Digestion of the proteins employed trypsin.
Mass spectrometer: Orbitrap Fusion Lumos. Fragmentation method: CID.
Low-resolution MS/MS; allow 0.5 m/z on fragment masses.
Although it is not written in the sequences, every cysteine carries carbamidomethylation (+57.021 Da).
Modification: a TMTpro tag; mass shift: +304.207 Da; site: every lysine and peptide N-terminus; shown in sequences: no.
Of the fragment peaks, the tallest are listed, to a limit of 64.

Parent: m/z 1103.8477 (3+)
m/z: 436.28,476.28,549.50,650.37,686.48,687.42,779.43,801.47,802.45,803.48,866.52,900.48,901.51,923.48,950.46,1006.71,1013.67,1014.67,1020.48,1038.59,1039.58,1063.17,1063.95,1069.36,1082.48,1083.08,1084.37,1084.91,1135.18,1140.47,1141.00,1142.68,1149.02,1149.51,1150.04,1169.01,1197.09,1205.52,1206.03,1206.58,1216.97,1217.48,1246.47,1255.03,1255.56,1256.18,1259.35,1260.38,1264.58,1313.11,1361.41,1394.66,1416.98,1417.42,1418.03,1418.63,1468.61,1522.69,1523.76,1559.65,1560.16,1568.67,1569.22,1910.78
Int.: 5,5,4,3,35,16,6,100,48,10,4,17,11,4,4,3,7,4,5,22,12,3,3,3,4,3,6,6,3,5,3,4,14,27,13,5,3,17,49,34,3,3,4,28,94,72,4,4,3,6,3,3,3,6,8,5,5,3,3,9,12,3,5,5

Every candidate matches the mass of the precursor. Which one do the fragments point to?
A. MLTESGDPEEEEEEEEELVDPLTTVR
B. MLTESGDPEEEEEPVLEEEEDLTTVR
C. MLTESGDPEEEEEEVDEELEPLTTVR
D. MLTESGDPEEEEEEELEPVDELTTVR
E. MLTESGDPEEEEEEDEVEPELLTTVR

The answer is A. Matching b and y ions: 16 for A, 11 for B, 12 for C, 11 for D and 11 for E.

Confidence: secure
Assigned peaks:
801.47,y7
802.45,y7 13C
686.48,y6
1255.03,b19^2
1038.59,b7
900.48,y8
1205.52,b18^2
687.42,y6 13C
1149.02,b17^2
1039.58,b7 13C
901.51,y8 13C
1559.65,b25-H2O^2 or b25-NH3^2
1418.03,b22^2
1013.67,y9
779.43,b4
476.28,y4
436.28,b1
866.52,b5
923.48,b6
1014.67,y9 13C
1142.68,y10
549.50,b2
1523.76,b11 13C
1264.58,b9
650.37,b3
1522.69,b11